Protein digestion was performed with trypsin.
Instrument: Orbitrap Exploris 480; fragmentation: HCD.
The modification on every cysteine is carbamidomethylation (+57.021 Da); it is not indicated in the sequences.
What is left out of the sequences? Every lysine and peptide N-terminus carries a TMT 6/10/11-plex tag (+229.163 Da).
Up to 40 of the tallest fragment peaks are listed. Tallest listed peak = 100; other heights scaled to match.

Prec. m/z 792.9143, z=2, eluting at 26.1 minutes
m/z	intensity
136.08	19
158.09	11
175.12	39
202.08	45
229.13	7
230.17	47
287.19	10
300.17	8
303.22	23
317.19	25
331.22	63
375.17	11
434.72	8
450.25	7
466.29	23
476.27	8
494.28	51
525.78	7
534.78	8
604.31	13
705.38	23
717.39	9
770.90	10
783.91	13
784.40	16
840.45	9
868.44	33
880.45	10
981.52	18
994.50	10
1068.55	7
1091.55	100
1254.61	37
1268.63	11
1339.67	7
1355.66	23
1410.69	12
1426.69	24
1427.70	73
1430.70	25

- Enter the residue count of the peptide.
  It contains 12 residues.

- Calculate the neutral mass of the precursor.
  Neutral mass: 1583.814 Da; formula: (m/z − 1.00728) × 2.

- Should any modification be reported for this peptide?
  No, none.

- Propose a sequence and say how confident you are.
  TYPNYISAEAAR (confident)

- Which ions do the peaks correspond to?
  imm(Y) at 136.08; y1-17 at 158.09; y1 at 175.12; y2-17 at 229.13; whole tag at 230.17; y3-17 at 300.17; a1 at 303.22; y3 at 317.19; b1 at 331.22; YPN internal at 375.17; a2 at 466.29; b2-18 at 476.27; b2 at 494.28; y6 at 604.31; b4 at 705.38; y7 at 717.39; p-18^2 at 783.91; p-17^2 at 784.40; a5 at 840.45; b5 at 868.44; y8 at 880.45; b6 at 981.52; y9 at 994.50; b7 at 1068.55; y10 at 1091.55; y11 at 1254.61; b9 at 1268.63; b10 at 1339.67

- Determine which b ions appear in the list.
  b1, b2, b4, b5, b6, b7, b9 and b10.

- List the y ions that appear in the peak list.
  y1, y3, y6, y7, y8, y9, y10 and y11.

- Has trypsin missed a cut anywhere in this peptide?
  None present.

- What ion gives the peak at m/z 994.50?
  The annotation at m/z 994.50 is y9, which stands for the last 9 residues (NYISAEAAR), charge 1+.